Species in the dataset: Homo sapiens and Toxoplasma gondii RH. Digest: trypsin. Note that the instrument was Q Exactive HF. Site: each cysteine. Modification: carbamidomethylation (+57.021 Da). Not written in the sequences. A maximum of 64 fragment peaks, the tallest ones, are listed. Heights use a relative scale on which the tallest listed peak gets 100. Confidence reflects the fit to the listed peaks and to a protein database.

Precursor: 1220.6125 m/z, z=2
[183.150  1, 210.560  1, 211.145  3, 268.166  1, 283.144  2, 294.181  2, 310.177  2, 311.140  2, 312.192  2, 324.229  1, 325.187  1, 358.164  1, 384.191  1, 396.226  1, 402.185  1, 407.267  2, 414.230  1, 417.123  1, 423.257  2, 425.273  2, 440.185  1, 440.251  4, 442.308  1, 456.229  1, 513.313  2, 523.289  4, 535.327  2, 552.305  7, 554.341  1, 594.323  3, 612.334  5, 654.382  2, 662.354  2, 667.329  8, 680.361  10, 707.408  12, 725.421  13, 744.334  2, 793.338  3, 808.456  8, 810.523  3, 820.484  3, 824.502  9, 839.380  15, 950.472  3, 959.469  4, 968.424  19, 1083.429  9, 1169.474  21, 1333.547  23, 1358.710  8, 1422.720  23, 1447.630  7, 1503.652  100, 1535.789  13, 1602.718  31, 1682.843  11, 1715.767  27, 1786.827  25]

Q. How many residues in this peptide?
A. Residues: 22.

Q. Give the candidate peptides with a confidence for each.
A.
1. LPLTQTALVGLYSDEGDDELYK, high, 99%

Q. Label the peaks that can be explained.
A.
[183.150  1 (a2), 210.560  1 (unassigned), 211.145  3 (b2), 268.166  1 (unassigned), 283.144  2 (unassigned), 294.181  2 (internal-PLT-H2O), 310.177  2 (y2), 311.140  2 (unassigned), 312.192  2 (internal-PLT), 324.229  1 (b3), 325.187  1 (unassigned), 358.164  1 (internal-DEL), 384.191  1 (unassigned), 396.226  1 (unassigned), 402.185  1 (unassigned), 407.267  2 (b4-H2O), 414.230  1 (unassigned), 417.123  1 (internal-DEGD), 423.257  2 (y3), 425.273  2 (b4), 440.185  1 (unassigned), 440.251  4 (internal-PLTQ), 442.308  1 (unassigned), 456.229  1 (unassigned), 513.313  2 (unassigned), 523.289  4 (unassigned), 535.327  2 (b5-H2O), 552.305  7 (y4), 554.341  1 (unassigned), 594.323  3 (unassigned), 612.334  5 (internal-PLTQTA), 654.382  2 (b6), 662.354  2 (unassigned), 667.329  8 (y5), 680.361  10 (unassigned), 707.408  12 (b7-H2O), 725.421  13 (b7), 744.334  2 (unassigned), 793.338  3 (unassigned), 808.456  8 (unassigned), 810.523  3 (unassigned), 820.484  3 (unassigned), 824.502  9 (unassigned), 839.380  15 (y7), 950.472  3 (unassigned), 959.469  4 (unassigned), 968.424  19 (y8), 1083.429  9 (unassigned), 1169.474  21 (unassigned), 1333.547  23 (y11), 1358.710  8 (unassigned), 1422.720  23 (unassigned), 1447.630  7 (unassigned), 1503.652  100 (y13), 1535.789  13 (unassigned), 1602.718  31 (y14), 1682.843  11 (unassigned), 1715.767  27 (unassigned), 1786.827  25 (y16)]

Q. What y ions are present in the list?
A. y2, y3, y4, y5, y7, y8, y11, y13, y14 and y16.